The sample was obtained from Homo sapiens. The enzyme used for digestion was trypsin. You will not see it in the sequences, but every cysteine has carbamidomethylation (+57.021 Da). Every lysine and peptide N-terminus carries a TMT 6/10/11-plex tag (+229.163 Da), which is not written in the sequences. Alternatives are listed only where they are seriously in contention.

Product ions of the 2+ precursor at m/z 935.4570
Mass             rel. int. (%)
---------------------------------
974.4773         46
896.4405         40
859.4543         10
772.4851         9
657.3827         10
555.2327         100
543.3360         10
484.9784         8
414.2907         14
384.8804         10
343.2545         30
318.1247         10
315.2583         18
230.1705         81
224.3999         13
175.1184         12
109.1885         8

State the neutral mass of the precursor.
The calculation (m/z − 1.00728) × 2 returns 1868.899 Da.

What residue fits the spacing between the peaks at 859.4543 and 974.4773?
The difference is 115.0230, which corresponds to aspartate (D), residue mass 115.0269.

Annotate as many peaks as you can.
175.1184 = y_1+ +R, 555.2327 = y_4+ +GYC, 896.4405 = y_7+ +LID, 343.2545 = b_1+ +I, 414.2907 = b_2+ +A, 543.3360 = b_3+ +E, 657.3827 = b_4+ +N, 859.4543 = b_6+ +MA, 974.4773 = b_7+ +D, 318.1247 = y_2-NH3+, 315.2583 = a_1+, 230.1705 = intact tag

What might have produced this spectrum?
IAENMADLIDGYCR
Confidence in the match: 99%
Not ruled out: none found

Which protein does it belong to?
Focal adhesion kinase 1 (PTK2, Q05397), residues 336 to 349.

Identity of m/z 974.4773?
m/z 974.4773 is b_7+: the first 7 residues (IAENMAD), charge 1+.

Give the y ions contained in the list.
y1, y4 and y7.

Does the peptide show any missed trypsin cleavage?
There are none.